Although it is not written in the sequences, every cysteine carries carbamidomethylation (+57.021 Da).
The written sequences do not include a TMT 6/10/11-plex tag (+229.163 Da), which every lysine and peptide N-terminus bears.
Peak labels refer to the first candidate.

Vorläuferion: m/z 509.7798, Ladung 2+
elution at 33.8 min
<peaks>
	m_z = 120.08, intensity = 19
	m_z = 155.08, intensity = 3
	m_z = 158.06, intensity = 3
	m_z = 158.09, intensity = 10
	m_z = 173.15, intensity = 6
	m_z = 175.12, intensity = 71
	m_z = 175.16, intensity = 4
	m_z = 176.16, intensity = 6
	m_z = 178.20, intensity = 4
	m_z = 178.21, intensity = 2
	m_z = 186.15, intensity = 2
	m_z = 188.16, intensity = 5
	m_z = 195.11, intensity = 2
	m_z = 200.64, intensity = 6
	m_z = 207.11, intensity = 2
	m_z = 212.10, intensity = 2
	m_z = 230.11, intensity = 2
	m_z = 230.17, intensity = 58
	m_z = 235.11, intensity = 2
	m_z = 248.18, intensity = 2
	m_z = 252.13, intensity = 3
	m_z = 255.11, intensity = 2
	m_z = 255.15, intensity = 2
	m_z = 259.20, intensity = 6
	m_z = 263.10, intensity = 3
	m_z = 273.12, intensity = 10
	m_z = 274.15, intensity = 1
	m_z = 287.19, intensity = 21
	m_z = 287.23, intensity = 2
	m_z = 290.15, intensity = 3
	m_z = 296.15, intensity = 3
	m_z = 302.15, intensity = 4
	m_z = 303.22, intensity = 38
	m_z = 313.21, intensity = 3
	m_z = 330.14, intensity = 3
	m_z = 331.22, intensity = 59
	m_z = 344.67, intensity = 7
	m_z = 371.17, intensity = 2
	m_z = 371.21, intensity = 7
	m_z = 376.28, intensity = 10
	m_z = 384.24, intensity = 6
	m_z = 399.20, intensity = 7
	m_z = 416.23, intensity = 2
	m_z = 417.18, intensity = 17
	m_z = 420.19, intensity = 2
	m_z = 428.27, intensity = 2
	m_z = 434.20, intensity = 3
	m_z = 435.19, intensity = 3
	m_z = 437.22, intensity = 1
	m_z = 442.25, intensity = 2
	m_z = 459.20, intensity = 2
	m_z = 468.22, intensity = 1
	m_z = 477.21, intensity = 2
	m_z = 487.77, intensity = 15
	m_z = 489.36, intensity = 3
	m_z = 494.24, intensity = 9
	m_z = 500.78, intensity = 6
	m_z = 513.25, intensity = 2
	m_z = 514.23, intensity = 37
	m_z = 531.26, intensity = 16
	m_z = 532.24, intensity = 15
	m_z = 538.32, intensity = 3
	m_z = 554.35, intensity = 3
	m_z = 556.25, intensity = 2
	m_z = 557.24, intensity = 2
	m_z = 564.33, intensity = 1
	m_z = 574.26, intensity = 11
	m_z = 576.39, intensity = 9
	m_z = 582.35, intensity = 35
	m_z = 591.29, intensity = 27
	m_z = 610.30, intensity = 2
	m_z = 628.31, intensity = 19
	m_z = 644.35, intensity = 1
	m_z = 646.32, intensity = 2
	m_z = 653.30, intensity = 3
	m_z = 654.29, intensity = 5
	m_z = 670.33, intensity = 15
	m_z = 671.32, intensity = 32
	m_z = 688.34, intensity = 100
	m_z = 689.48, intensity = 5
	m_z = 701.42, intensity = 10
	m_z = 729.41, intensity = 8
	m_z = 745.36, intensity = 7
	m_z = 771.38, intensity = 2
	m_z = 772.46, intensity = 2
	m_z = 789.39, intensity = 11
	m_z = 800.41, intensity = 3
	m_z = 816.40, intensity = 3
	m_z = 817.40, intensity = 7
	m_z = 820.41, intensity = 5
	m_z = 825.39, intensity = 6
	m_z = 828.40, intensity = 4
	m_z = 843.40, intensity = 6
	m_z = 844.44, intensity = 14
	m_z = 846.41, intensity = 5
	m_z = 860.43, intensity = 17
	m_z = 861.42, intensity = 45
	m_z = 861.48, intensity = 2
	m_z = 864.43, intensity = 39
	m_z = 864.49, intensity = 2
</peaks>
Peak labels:
175.12 → y1 +R
290.15 → y2 +D
437.22 → y3 +F
494.24 → y4 +G
591.29 → y5 +P
296.15 → y5^2
688.34 → y6 +P
344.67 → y6^2
331.22 → b1 +T
428.27 → b2 +P
582.35 → b4 +PG
729.41 → b5 +F
844.44 → b6 +D
158.09 → y1-NH3
273.12 → y2-NH3
420.19 → y3-NH3
477.21 → y4-NH3
574.26 → y5-NH3
670.33 → y6-H2O
671.32 → y6-NH3
564.33 → b4-H2O
303.22 → a1
554.35 → a4
701.42 → a5
500.78 → prec-H2O^2
155.08 → int. PG
195.11 → int. PP
235.11 → int. FD-CO
252.13 → int. PPG
263.10 → int. FD
302.15 → int. PGF
399.20 → int. PPGF
417.18 → int. PGFD
514.23 → int. PPGFD
120.08 → imm. F
230.17 → tag ion
Assignment: TPPGFDR (99%)
Modified residues: only the fixed ones | Molecular formula: C43[13C]4H72N11[15N]O13 | Bonds covered: 6 of 6 | Protein's organism: Mus musculus | Measured neutral mass: 1017.545 Da

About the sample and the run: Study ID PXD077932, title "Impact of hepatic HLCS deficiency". The biological source of the sample is Mus musculus. Sample conditions: run type: fraction series; material: liver; genotype: Hlcs floxed; time: 24 h fasted; tmt mix: eGFP-injected control and iCre-injected Hlcs liver knockout; fraction: 16. The digesting enzyme was trypsin. Fragmentation was carried out by HCD, with Orbitrap Fusion Lumos as the instrument.